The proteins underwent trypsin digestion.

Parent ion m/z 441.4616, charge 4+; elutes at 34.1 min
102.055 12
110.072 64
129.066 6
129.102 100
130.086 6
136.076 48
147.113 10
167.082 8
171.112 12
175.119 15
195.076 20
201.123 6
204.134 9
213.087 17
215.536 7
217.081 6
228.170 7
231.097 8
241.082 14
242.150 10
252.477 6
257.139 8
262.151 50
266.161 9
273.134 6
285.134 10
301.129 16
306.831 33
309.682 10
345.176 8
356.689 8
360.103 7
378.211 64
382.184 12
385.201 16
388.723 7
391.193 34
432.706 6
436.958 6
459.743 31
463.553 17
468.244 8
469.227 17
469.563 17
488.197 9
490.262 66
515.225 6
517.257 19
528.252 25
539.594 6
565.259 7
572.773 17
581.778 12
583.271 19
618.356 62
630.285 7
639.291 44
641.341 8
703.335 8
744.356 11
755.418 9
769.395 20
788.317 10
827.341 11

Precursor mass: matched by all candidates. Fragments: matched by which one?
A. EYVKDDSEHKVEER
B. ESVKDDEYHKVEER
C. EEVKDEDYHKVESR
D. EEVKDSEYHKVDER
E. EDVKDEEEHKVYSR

EEVKDEDYHKVESR (C).

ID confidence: 99%
Fragment assignments: y1+ = 175.119 | y2+ = 262.151 | y3+ = 391.193 | y4+ = 490.262 | y5+ = 618.356 | y5++ = 309.682 | y6+ = 755.418 | y6++ = 378.211 | y6+++ = 252.477 | y7++ = 459.743 | y7+++ = 306.831 | y8++ = 517.257 | y8+++ = 345.176 | y9++ = 581.778 | y10++ = 639.291 | y11++ = 703.335 | y11+++ = 469.227 | y9-H2O++ = 572.773 | y10-H2O++ = 630.285 | y12-NH3++ = 744.356 | b2-H2O+ = 241.082 | b4-H2O+ = 468.244 | b5-H2O+ = 583.271 | b7-H2O+ = 827.341 | a1+ = 102.055 | a2+ = 231.097 | parent-H2O++++ = 436.958 | ES internal = 217.081 | VK internal = 228.170 | HK internal = 266.161 | YH-CO internal = 273.134 | YH internal = 301.129 | DED internal = 360.103 | KDED internal = 488.197 | Imm-H = 110.072 | Imm-Y = 136.076 | y11+++ isotope = 469.563